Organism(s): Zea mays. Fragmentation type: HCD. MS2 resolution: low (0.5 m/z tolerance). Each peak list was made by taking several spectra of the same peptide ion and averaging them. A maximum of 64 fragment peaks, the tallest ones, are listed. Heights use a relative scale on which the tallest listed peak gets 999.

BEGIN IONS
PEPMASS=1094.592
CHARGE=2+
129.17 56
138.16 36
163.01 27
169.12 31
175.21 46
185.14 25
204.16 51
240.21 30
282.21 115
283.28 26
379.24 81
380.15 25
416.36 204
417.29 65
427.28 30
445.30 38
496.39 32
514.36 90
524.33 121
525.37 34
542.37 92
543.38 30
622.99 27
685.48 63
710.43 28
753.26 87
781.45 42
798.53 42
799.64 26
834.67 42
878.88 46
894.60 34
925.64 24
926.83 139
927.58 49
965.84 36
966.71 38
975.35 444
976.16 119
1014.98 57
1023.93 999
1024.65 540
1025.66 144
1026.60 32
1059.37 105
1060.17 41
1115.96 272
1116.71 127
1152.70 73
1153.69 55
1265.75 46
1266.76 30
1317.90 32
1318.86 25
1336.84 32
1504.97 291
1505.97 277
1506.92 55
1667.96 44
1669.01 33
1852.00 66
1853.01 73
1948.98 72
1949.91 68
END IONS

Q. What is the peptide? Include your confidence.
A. AAPPPSYPAALKPEIGPDGLAR, probability 0.99

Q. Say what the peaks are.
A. 175.21 -> y1+, 685.48 -> y7+, 798.53 -> y8+, 927.58 -> y9+, 1024.65 -> y10+, 1152.70 -> y11+, 1265.75 -> y12+, 1336.84 -> y13+, 1504.97 -> y15+, 753.26 -> y15++, 1667.96 -> y16+, 1852.00 -> y18+, 926.83 -> y18++, 975.35 -> y19++, 1023.93 -> y20++, 1059.37 -> y21++, 240.21 -> b3+, 781.45 -> b8+, 514.36 -> y5-NH3+, 416.36 -> y4+ or b5-H2O+, 799.64 -> y8+ M+1, 1025.66 -> y10+ M+1, 1153.69 -> y11+ M+1, 1266.76 -> y12+ M+1, 1505.97 -> y15+ M+1, 1669.01 -> y16+ M+1, 1853.01 -> y18+ M+1

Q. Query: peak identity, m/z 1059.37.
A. The peak at m/z 1059.37 is assigned to y21++, which represents the last 21 residues (APPPSYPAALKPEIGPDGLAR), charge 2+.

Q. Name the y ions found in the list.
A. y1, y7, y8, y9, y10, y11, y12, y13, y15, y16, y18, y19, y20 and y21.